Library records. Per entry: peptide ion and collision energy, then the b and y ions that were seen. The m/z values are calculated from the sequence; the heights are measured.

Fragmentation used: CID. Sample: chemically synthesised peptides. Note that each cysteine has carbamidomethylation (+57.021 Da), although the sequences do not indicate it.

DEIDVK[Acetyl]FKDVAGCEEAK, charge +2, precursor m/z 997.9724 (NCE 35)
347.193;30 y3
358.161;20 b3
473.188;140 b4
476.235;60 y4
509.266;20 b8^2
553.761;40 y10^2
566.780;30 b9^2
572.256;120 b5
616.314;40 b10^2
627.295;60 y11^2
636.266;140 y5
651.832;30 b11^2
680.343;20 b12^2
693.287;500 y6
712.348;280 y12^2
742.362;200 b6
760.359;70 b13^2
761.882;949 y13^2
764.324;529 y7
819.396;180 y14^2
824.880;20 b14^2
863.393;609 y8
875.938;659 y15^2
889.430;220 b7
924.920;100 b16^2
940.459;400 y16^2
978.420;849 y9
1017.525;50 b8
1106.515;589 y10
1132.552;400 b9
1231.620;270 b10
1253.583;999 y11
1302.658;160 b11
1359.679;70 b12
1423.689;490 y12
1519.710;40 b13
1522.757;60 y13
1637.784;100 y14
1648.752;40 b14
1777.795;110 b15
1848.832;10 b16

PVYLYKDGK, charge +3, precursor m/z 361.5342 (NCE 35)
147.113;90 y1
197.128;380 b2
204.134;799 y2
224.132;40 y4^2
305.663;90 y5^2
319.161;260 y3
382.721;30 b6^2
440.234;999 b7^2
443.737;929 y7^2
447.256;230 y4
468.745;80 b8^2
473.276;230 b4
493.271;659 y8^2
610.320;230 y5
636.339;70 b5
723.404;110 y6
764.434;20 b6

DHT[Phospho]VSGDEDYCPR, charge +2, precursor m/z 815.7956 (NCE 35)
253.093;180 b2
272.172;70 y2
432.202;130 y3
434.107;70 b3
506.195;10 y8^2
533.176;110 b4
595.266;370 y4
599.246;30 y10^2
600.198;50 b10^2
620.208;80 b5
677.229;30 b6
710.293;160 y5
728.740;20 b12^2
758.282;519 y12^2
792.256;140 b7
839.335;200 y6
921.299;50 b8
954.362;70 y7
1011.384;300 y8
1036.326;130 b9
1098.416;999 y9
1197.484;270 y10
1199.389;70 b10
1359.420;60 b11
1378.498;120 y11

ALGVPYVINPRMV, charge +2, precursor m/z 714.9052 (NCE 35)
242.150;50 b3
341.218;160 b4
438.271;10 b5
502.281;100 y4
544.800;649 y9^2
590.846;10 b11^2
594.334;20 y10^2
601.334;40 b6
616.324;140 y5
622.845;40 y11^2
656.366;90 b12^2
679.387;20 y12^2
700.403;70 b7
729.408;80 y6
813.487;80 b8
828.476;40 y7
927.530;50 b9
991.539;20 y8
1088.592;999 y9
1244.682;10 y11